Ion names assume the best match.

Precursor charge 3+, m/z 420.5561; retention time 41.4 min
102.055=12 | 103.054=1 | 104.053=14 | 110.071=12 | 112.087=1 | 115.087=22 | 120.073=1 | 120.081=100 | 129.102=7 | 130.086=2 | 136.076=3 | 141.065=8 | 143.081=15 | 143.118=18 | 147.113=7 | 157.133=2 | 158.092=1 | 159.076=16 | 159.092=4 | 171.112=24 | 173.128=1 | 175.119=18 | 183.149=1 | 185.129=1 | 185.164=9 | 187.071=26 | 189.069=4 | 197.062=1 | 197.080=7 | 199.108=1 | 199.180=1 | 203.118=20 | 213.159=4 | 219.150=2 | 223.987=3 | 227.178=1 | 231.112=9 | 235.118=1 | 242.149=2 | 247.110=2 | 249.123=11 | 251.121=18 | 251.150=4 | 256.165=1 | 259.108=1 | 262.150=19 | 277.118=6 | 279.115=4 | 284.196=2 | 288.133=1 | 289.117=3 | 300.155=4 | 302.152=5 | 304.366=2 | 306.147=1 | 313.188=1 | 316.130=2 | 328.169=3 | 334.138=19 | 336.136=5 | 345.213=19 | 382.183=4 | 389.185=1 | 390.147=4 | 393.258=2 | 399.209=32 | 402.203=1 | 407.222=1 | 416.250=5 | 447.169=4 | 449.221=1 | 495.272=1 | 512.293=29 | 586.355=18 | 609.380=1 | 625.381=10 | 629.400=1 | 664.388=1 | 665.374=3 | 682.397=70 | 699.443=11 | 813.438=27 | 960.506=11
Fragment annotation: 175.119: y1 +R, 262.150: y2 +S, 399.209: y3 +H, 512.293: y4 +L, 625.381: y5 +L, 313.188: y5^2, 682.397: y6 +G, 813.438: y7 +M, 407.222: y7^2, 960.506: y8 +F, 171.112: b2 +LG, 300.155: b3 +E, 158.092: y1-NH3, 382.183: y3-NH3, 664.388: y6-H2O, 665.374: y6-NH3, 143.118: a2, 159.076: GE-CO internal, 187.071: GE internal, 189.069: MG internal, 249.123: EF-CO internal, 251.121: FM-CO internal, 251.150: LH internal, 259.108: EF-H2O internal, 277.118: EF internal, 279.115: FM internal, 284.196: GLL internal, 302.152: MGL internal, 316.130: GEF-H2O internal, 334.138: GEF internal, 336.136: FMG internal, 449.221: FMGL internal, 102.055: imm(E), 104.053: imm(M), 110.071: imm(H), 112.087: imm(R-NH3), 120.081: imm(F)
Candidate sequences:
1. LGEFMGLLHSR (confidence 0.99)
PTMs: none
Calculated monoisotopic mass: 1258.6492 Da
Intensity explained: 71%
Cleavages seen: 9 of 10
Stretches of unproven order: L1-G2

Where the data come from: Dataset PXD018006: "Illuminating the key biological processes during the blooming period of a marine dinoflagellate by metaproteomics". Taxon: Prorocentrum donghaiense. Sample details: material: cells (field phytoplankton); setting: coastal sea, dinoflagellate bloom area; extract: tryptic peptides, high-pH reversed-phase fraction. The enzyme used for digestion was trypsin. Which instrument and fragmentation? Q Exactive HF and HCD.